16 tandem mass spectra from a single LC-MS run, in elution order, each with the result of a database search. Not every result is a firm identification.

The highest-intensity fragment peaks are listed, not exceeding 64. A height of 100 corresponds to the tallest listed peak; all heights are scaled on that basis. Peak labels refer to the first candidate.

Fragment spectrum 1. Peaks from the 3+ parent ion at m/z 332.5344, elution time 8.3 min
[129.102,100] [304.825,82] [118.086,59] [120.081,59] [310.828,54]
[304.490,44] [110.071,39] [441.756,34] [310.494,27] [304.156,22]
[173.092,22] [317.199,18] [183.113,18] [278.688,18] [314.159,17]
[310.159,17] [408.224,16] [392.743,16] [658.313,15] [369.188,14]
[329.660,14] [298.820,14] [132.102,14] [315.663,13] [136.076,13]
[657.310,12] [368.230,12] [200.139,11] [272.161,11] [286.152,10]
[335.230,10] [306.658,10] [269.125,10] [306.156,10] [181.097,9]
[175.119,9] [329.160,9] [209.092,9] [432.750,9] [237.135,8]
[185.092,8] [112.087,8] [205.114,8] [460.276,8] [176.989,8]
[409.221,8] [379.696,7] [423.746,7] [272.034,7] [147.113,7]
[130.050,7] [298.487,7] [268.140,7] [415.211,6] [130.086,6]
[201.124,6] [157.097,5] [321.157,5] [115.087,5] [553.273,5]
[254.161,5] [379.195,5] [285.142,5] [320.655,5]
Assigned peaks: {"132.102": "y1", "460.276": "y4", "209.092": "b2", "408.224": "b4", "368.230": "b7^2+", "432.750": "b8^2+", "423.746": "b8-H2O^2+", "181.097": "a2"}
Putative peptide: [-17.0265]-QPKAKAKEL [0.70]

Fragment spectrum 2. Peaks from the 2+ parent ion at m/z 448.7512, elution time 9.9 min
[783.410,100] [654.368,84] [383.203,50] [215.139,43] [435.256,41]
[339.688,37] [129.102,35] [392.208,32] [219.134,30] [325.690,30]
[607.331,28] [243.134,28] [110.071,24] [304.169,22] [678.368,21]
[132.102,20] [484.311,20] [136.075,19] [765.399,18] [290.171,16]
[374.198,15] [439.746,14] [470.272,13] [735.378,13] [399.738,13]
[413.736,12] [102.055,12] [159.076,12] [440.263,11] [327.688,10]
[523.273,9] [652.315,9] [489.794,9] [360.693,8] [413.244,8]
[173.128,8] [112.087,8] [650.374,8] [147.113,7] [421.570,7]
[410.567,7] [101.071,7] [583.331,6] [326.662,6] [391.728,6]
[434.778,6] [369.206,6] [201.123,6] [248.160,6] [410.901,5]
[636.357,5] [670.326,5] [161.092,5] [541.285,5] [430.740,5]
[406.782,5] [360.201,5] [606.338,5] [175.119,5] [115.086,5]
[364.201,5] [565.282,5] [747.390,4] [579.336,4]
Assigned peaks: {"132.102": "y1", "219.134": "y2", "290.171": "y3", "583.331": "y5", "654.368": "y6", "327.688": "y6^2+", "783.410": "y7", "392.208": "y7^2+", "243.134": "b2", "470.272": "b4", "607.331": "b5", "304.169": "b5^2+", "678.368": "b6", "339.688": "b6^2+", "765.399": "b7", "383.203": "b7^2+", "201.123": "y2-H2O", "636.357": "y6-H2O", "747.390": "b7-H2O", "374.198": "b7-H2O^2+", "215.139": "a2", "579.336": "a5", "650.374": "a6", "439.746": "precursor-H2O^2+", "159.076": "internal AS", "102.055": "immonium E", "110.071": "immonium H", "112.087": "immonium R-NH3"}
Putative peptide: IEARHASL [0.99]

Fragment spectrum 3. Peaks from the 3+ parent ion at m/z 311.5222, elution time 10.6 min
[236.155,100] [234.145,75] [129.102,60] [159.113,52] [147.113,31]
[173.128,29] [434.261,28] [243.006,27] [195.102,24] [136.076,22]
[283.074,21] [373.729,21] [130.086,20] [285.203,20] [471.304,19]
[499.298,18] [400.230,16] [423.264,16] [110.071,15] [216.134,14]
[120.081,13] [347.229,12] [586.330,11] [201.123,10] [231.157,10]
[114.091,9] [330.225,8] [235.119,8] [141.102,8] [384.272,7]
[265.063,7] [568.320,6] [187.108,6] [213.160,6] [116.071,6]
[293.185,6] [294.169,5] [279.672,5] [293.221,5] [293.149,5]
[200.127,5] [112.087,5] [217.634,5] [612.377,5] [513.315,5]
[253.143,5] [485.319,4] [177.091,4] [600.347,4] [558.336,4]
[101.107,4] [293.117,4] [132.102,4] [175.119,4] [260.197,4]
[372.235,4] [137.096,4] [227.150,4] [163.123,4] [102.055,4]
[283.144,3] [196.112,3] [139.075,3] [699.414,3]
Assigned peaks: {"147.113": "y1", "234.145": "y2", "347.229": "y3", "434.261": "y4", "217.634": "y4^2+", "373.729": "y7^2+", "423.264": "y8^2+", "187.108": "b2", "400.230": "b4", "499.298": "b5", "586.330": "b6", "699.414": "b7", "129.102": "y1-H2O", "130.086": "y1-NH3", "216.134": "y2-H2O", "568.320": "b6-H2O", "159.113": "a2", "372.235": "a4", "471.304": "a5", "558.336": "a6", "101.107": "immonium K", "112.087": "immonium R-NH3"}
Putative peptide: SVRGVSISK [0.99]

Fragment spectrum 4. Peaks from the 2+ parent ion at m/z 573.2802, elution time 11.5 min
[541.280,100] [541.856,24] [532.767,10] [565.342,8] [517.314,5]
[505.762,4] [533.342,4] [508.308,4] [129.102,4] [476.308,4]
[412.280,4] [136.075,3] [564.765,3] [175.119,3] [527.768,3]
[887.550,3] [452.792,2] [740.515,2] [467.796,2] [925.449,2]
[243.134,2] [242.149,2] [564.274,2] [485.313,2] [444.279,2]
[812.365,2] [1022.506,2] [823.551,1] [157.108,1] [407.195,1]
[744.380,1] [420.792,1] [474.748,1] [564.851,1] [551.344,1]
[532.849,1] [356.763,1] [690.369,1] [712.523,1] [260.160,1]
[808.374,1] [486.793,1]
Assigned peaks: {"175.119": "y1", "808.374": "b7", "157.108": "y1-H2O", "812.365": "y7-CH4SO", "925.449": "y8-CH4SO", "744.380": "b7-CH4SO", "541.280": "precursor-CH4SO^2+", "564.274": "precursor-H2O^2+", "564.765": "precursor-NH3^2+", "136.075": "immonium Y"}
Putative peptide: RLYGGM[+15.9949]NYR [0.90]

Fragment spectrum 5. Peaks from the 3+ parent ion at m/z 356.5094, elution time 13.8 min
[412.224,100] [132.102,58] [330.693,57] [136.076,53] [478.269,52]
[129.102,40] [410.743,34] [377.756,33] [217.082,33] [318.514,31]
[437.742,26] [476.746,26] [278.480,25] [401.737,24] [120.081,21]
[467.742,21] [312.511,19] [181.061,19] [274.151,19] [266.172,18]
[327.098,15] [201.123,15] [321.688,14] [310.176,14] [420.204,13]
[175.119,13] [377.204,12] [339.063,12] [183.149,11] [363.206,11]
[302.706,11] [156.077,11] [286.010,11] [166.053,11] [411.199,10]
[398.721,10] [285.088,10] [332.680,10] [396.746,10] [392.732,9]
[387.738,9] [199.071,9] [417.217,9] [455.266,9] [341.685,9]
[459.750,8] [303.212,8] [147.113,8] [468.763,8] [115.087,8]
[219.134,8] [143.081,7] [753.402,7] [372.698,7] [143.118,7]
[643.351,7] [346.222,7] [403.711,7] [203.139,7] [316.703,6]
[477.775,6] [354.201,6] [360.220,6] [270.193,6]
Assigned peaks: {"132.102": "y1", "219.134": "y2", "266.172": "y4^2+", "330.693": "y5^2+", "412.224": "y6^2+", "476.746": "y7^2+", "201.123": "y2-H2O", "643.351": "y5-NH3", "321.688": "y5-H2O^2+", "403.711": "y6-NH3^2+", "467.742": "y7-H2O^2+", "217.082": "a2", "136.076": "immonium Y"}
Putative peptide: DEYERRSL [0.99]

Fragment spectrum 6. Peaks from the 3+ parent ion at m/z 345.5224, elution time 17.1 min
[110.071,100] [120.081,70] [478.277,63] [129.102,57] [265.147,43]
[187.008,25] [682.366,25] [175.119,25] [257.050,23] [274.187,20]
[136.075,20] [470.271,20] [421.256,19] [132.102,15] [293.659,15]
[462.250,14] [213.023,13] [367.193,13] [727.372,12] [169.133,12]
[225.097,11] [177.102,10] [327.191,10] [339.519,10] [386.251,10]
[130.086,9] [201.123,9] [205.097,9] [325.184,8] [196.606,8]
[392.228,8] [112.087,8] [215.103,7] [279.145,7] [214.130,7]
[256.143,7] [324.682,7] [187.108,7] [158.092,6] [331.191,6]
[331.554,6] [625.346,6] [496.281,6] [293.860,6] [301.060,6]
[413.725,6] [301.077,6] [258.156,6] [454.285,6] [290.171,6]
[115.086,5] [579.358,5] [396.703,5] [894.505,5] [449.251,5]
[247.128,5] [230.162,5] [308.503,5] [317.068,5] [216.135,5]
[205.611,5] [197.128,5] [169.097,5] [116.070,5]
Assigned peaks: {"175.119": "y1", "274.187": "y2", "421.256": "y3", "478.277": "y4", "625.346": "y5", "682.366": "y6", "449.251": "y8^2+", "225.097": "b2", "177.102": "b3^2+", "205.611": "b4^2+", "279.145": "b5^2+", "158.092": "y1-NH3", "196.606": "b4-H2O^2+", "339.519": "precursor-H2O^3+", "205.097": "internal GF", "216.135": "internal SK", "110.071": "immonium H", "112.087": "immonium R-NH3", "120.081": "immonium F"}
Putative peptide: HSKGFGFVR [0.99]

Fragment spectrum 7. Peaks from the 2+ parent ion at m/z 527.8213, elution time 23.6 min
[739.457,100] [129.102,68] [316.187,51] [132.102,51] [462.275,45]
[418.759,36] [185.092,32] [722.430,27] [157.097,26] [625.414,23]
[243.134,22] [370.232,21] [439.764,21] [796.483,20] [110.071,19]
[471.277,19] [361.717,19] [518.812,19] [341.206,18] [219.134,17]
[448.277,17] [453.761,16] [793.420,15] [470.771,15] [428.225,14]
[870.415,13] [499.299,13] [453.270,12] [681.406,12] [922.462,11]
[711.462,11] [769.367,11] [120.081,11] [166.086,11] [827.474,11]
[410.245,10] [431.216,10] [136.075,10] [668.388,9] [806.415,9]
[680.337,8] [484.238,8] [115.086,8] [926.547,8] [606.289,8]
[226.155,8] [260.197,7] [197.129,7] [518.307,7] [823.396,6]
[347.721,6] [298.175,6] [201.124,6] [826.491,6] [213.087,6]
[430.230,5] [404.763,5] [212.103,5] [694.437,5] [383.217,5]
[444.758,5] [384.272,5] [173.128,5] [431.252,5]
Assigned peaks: {"132.102": "y1", "219.134": "y2", "316.187": "y3", "430.230": "y4", "827.474": "y7", "926.547": "y8", "384.272": "b3", "625.414": "b5", "739.457": "b6", "370.232": "b6^2+", "418.759": "b7^2+", "462.275": "b8^2+", "201.124": "y2-H2O", "298.175": "y3-H2O", "722.430": "b6-NH3", "361.717": "b6-NH3^2+", "410.245": "b7-NH3^2+", "453.270": "b8-H2O^2+", "453.761": "b8-NH3^2+", "711.462": "a6", "518.812": "precursor-H2O^2+", "157.097": "internal PS-CO", "185.092": "internal PS", "212.103": "internal NP"}
Putative peptide: KVRIQNPSL [0.99]

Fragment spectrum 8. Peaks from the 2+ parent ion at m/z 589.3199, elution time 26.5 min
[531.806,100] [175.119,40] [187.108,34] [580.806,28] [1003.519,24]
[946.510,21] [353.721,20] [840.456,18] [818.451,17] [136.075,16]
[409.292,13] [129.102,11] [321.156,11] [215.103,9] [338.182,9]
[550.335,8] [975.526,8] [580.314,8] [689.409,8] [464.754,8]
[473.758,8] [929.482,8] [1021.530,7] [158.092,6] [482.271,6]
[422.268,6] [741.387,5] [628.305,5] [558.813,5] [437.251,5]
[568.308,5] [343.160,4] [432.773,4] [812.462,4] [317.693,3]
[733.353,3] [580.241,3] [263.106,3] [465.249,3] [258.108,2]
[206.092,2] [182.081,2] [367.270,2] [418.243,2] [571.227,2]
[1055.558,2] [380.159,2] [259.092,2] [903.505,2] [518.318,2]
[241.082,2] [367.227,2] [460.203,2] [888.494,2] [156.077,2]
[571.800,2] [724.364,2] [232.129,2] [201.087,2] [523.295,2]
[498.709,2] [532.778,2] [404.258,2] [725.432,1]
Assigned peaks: {"175.119": "y1", "338.182": "y2", "437.251": "y3", "550.335": "y4", "353.721": "y5^2+", "418.243": "y6^2+", "482.271": "y7^2+", "531.806": "y8^2+", "215.103": "b2", "343.160": "b3", "628.305": "b5", "741.387": "b6", "840.456": "b7", "1003.519": "b8", "158.092": "y1-NH3", "321.156": "y2-NH3", "689.409": "y5-NH3", "818.451": "y6-NH3", "946.510": "y7-NH3", "473.758": "y7-NH3^2+", "523.295": "y8-NH3^2+", "724.364": "b6-NH3", "187.108": "a2", "812.462": "a7", "975.526": "a8", "580.314": "precursor-H2O^2+", "580.806": "precursor-NH3^2+", "258.108": "internal QE", "136.075": "immonium Y"}
Putative peptide: DVQERLVYR [0.99]

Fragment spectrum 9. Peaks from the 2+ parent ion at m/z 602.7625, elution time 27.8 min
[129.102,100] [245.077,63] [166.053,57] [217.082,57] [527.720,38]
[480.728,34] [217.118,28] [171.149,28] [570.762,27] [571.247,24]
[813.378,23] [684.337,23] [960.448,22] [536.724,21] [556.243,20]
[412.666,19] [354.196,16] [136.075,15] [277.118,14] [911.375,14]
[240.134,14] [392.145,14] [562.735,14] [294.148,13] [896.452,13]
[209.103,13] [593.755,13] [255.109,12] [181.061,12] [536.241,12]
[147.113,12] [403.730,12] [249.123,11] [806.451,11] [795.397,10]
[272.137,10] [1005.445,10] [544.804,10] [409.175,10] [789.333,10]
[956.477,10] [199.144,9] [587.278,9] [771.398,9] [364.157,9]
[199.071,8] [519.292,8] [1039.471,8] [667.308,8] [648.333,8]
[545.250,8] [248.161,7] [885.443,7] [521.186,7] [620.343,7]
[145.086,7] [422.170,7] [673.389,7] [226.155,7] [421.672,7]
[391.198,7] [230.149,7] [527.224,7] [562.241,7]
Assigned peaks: {"166.053": "y1", "294.148": "y2", "409.175": "y3", "556.243": "y4", "684.337": "y5", "813.378": "y6", "960.448": "y7", "480.728": "y7^2+", "545.250": "y8^2+", "245.077": "b2", "392.145": "b3", "521.186": "b4", "911.375": "b7", "1039.471": "b8", "230.149": "y2-CH4SO", "277.118": "y2-NH3", "620.343": "y5-CH4SO", "667.308": "y5-NH3", "896.452": "y7-CH4SO", "536.241": "y8-H2O^2+", "217.082": "a2", "570.762": "precursor-CH4SO^2+", "593.755": "precursor-H2O^2+", "391.198": "internal KFD", "519.292": "internal KFDK"}
Putative peptide: DEFEKFDKM[+15.9949] [0.99]

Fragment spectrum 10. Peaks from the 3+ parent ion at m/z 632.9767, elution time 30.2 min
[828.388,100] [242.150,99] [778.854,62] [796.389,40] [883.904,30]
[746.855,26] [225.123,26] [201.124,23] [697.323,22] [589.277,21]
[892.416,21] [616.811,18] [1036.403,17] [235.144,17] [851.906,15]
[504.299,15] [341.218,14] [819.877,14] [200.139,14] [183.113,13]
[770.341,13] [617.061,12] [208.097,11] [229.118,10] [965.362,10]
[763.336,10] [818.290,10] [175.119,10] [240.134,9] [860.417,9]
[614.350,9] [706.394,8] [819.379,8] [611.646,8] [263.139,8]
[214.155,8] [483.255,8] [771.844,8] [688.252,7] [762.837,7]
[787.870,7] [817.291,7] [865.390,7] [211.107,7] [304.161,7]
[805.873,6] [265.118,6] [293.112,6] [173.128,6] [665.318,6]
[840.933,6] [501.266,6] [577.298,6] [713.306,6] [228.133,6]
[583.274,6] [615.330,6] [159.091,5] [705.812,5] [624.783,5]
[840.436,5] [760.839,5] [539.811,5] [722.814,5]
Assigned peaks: {"697.323": "y12^2+", "778.854": "y13^2+", "828.388": "y14^2+", "892.416": "y15^2+", "242.150": "b2", "341.218": "b3", "228.133": "y2-H2O", "229.118": "y2-NH3", "746.855": "y13-CH4SO^2+", "770.341": "y13-NH3^2+", "796.389": "y14-CH4SO^2+", "819.877": "y14-NH3^2+", "860.417": "y15-CH4SO^2+", "883.904": "y15-NH3^2+", "225.123": "b2-NH3", "214.155": "a2", "611.646": "precursor-CH4SO^3+", "235.144": "internal VY-CO", "263.139": "internal VY", "265.118": "internal YE-CO", "293.112": "internal YE"}
Putative peptide: IQVYEGERAM[+15.9949]TKDNNL [0.90]

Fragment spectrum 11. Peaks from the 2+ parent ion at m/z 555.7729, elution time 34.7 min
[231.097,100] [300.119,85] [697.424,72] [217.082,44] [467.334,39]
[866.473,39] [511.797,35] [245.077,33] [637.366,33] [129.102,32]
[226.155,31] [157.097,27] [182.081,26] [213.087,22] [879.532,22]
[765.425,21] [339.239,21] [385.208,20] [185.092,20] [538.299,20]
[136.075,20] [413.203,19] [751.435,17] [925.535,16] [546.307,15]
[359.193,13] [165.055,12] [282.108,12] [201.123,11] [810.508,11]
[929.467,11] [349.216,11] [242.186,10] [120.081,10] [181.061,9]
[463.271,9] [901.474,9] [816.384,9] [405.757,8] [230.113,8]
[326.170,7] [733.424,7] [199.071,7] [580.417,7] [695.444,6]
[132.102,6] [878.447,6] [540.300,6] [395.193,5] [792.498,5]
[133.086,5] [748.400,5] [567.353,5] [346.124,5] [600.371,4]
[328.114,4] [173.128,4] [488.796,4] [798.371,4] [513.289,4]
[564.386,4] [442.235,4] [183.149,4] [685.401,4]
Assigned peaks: {"182.081": "y1", "538.299": "y4", "637.366": "y5", "765.425": "y6", "866.473": "y7", "245.077": "b2", "346.124": "b3", "816.384": "b7", "929.467": "b8", "748.400": "y6-NH3", "328.114": "b3-H2O", "798.371": "b7-H2O", "217.082": "a2", "901.474": "a8", "136.075": "immonium Y"}
Putative peptide: DETQVRSLY [0.99]

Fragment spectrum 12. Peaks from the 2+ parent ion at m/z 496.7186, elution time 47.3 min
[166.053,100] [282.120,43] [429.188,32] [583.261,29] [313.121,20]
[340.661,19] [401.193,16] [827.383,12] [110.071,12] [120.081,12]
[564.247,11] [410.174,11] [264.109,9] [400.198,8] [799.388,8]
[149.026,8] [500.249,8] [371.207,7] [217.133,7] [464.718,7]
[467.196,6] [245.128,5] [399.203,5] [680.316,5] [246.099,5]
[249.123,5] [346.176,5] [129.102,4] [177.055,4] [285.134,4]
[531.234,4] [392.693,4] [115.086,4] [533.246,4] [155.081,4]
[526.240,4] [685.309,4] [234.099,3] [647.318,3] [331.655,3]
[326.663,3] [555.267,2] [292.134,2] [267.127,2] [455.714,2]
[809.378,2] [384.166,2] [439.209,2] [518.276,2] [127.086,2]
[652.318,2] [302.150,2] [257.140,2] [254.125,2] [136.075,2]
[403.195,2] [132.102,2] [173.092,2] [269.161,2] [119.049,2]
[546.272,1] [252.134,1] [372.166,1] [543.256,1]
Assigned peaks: {"166.053": "y1", "313.121": "y2", "410.174": "y3", "467.196": "y4", "564.247": "y5", "282.120": "b3", "429.188": "b4", "526.240": "b5", "583.261": "b6", "292.134": "b6^2+", "680.316": "b7", "340.661": "b7^2+", "827.383": "b8", "249.123": "y2-CH4SO", "346.176": "y3-CH4SO", "403.195": "y4-CH4SO", "500.249": "y5-CH4SO", "647.318": "y6-CH4SO", "264.109": "b3-H2O", "331.655": "b7-H2O^2+", "809.378": "b8-H2O", "254.125": "a3", "401.193": "a4", "555.267": "a6", "652.318": "a7", "799.388": "a8", "464.718": "precursor-CH4SO^2+", "127.086": "internal PG-CO", "155.081": "internal PG", "217.133": "internal FP-CO", "245.128": "internal FP", "252.134": "internal PGP", "257.140": "internal HF-CO", "285.134": "internal HF", "302.150": "internal FPG", "372.166": "internal SHF", "399.203": "internal FPGP", "439.209": "internal HFPG", "110.071": "immonium H", "120.081": "immonium F"}
Putative peptide: GSHFPGPFM[+15.9949] [0.99]

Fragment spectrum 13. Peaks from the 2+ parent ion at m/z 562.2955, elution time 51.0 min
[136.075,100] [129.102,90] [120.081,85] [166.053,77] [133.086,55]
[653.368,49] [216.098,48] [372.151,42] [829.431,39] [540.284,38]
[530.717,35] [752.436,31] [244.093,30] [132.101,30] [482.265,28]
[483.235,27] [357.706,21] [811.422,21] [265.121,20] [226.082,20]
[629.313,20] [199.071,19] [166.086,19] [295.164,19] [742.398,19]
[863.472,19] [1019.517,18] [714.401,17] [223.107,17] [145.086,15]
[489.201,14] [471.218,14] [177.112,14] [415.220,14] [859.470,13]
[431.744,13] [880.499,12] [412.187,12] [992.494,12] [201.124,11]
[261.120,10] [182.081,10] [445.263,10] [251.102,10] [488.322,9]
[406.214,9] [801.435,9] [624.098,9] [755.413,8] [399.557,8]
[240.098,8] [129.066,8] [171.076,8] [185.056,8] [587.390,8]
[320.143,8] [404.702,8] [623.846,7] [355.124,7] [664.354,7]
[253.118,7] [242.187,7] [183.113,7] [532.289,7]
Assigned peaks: {"166.053": "y1", "265.121": "y2", "412.187": "y3", "540.284": "y4", "653.368": "y5", "752.436": "y6", "880.499": "y7", "244.093": "b2", "372.151": "b3", "471.218": "b4", "859.470": "b7", "201.124": "y2-CH4SO", "863.472": "y7-NH3", "226.082": "b2-H2O", "355.124": "b3-NH3", "216.098": "a2", "488.322": "internal VLKF", "120.081": "immonium F"}
Putative peptide: NEQVLKFVM[+15.9949] [0.99]

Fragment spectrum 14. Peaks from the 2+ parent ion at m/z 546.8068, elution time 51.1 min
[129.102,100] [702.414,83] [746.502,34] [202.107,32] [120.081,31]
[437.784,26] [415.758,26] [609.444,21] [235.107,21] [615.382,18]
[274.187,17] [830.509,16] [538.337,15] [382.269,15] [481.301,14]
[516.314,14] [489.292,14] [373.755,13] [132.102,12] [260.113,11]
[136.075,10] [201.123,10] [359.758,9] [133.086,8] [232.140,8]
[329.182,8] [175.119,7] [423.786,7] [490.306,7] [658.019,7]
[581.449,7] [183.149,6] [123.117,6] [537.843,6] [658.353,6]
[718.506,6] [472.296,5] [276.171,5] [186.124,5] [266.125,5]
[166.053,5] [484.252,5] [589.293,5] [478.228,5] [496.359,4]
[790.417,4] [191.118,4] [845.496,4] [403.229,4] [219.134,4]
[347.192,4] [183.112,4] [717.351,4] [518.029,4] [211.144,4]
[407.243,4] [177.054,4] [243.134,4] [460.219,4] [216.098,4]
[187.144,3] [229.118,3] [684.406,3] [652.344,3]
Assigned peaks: {"175.119": "y1", "274.187": "y2", "403.229": "y3", "516.314": "y4", "615.382": "y5", "702.414": "y6", "830.509": "y7", "415.758": "y7^2+", "489.292": "y8^2+", "478.228": "b4", "684.406": "y6-H2O", "407.243": "y7-NH3^2+", "460.219": "b4-H2O", "235.107": "a2", "120.081": "immonium F"}
Putative peptide: DFKSVLEVR [0.99]
Likely interfering peptide: LRLLIHQSL, charge 2, m/z 546.85; its peaks: y1 132.102, y2 219.134, y3 347.192, y4 484.252, b4 496.359, b5 609.444, b6 746.502

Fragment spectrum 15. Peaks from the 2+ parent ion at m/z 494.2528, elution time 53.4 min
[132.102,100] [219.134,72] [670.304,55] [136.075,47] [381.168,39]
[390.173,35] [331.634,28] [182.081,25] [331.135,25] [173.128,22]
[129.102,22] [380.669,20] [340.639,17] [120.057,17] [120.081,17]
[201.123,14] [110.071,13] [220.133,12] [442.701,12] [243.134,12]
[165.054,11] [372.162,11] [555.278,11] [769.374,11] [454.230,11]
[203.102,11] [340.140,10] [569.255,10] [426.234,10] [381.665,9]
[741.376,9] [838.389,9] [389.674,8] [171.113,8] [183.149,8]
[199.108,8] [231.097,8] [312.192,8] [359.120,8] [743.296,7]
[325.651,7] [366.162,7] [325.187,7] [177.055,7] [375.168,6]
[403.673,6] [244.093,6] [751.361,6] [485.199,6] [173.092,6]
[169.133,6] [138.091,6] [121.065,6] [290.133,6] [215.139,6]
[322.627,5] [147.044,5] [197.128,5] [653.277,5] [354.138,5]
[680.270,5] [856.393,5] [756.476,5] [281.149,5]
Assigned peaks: {"132.102": "y1", "219.134": "y2", "325.187": "b3", "454.230": "b4", "555.278": "b5", "670.304": "b6", "769.374": "b7", "201.123": "y2-H2O", "653.277": "b6-NH3", "751.361": "b7-H2O", "838.389": "b8-H2O", "426.234": "a4", "741.376": "a7"}
Putative peptide: INPETDVSL [0.99]

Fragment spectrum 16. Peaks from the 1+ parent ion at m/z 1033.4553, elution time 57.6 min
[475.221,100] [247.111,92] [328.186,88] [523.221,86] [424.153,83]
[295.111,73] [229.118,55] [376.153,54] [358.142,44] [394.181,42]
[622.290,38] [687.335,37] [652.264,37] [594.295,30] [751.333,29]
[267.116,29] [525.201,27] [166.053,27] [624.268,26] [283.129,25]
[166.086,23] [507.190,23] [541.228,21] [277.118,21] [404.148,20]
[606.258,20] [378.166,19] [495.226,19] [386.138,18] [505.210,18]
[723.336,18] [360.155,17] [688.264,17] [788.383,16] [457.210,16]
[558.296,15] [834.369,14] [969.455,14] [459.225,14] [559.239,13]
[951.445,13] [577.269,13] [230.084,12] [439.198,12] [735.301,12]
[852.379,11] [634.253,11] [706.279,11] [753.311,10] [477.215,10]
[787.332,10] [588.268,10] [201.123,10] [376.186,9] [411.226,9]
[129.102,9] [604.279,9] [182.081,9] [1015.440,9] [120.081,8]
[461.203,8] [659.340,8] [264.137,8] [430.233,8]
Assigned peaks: {"182.081": "y1", "283.129": "y2", "559.239": "y4", "706.279": "y5", "229.118": "b2", "328.186": "b3", "475.221": "b4", "622.290": "b5", "751.333": "b6", "852.379": "b7", "541.228": "y4-H2O", "688.264": "y5-H2O", "787.332": "y6-H2O", "411.226": "b4-CH4SO", "457.210": "b4-H2O", "558.296": "b5-CH4SO", "604.279": "b5-H2O", "687.335": "b6-CH4SO", "788.383": "b7-CH4SO", "834.369": "b7-H2O", "201.123": "a2", "594.295": "a5", "723.336": "a6", "969.455": "precursor-CH4SO", "1015.440": "precursor-H2O", "358.142": "internal EVM[+15.9949]-H2O", "360.155": "internal FET-H2O", "376.153": "internal EVM[+15.9949]", "378.166": "internal FET", "394.181": "internal VM[+15.9949]F", "424.153": "internal M[+15.9949]FE", "523.221": "internal EVM[+15.9949]F", "525.201": "internal M[+15.9949]FET", "120.081": "immonium F"}
Putative peptide: VEVM[+15.9949]FETY [0.99]

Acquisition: Organism(s): Homo sapiens. The study tests how the acetonitrile concentration used to elute MHC class I ligands from C18 cartridges changes which ligands are recovered, including modified peptides and allele-specific ligands. Immunoprecipitated MHC eluates from one cell line lysate were split and eluted with 5%, 20%, 35%, 50% acetonitrile or a sequential mix. The data also support a new MHC class I ligand prediction algorithm. Data were acquired on peptides that had not been treated with a protease. The peptide ions were fragmented by HCD; the mass spectrometer was Q Exactive.